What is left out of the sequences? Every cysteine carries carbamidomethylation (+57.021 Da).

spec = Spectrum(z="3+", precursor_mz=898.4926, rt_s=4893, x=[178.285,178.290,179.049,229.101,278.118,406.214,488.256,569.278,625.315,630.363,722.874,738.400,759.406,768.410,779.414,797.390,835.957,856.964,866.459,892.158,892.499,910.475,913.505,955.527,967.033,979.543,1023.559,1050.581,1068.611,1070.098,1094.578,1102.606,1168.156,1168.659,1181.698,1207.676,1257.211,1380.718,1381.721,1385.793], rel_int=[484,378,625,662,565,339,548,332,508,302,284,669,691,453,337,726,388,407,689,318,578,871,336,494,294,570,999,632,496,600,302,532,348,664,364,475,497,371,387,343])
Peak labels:
| m/z | ion |
|---|---|
| 406.214 | y3 |
| 569.278 | y4 |
| 797.390 | y6 |
| 910.475 | y7 |
| 1023.559 | y8 |
| 722.874 | b13^2 |
| 779.414 | b14^2 |
| 835.957 | b15^2 |
| 892.499 | b16^2 |
Assignment: AKEIIFNSDTPIDLILLDIYMQK
Estimated confidence: 0.90
Mods: none
Chemical formula: C124H201N27O37S
Precursor mass error: +6.0 ppm
Explained intensity: 24%
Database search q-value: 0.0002
Organism: Escherichia coli

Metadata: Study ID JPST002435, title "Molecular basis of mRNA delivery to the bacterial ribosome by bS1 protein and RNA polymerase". The origin of the sample is Escherichia coli. The sample: fraction: peptide SEC fraction 6. Digested with trypsin. The measurements used Orbitrap Fusion Lumos as the mass spectrometer and HCD for fragmentation.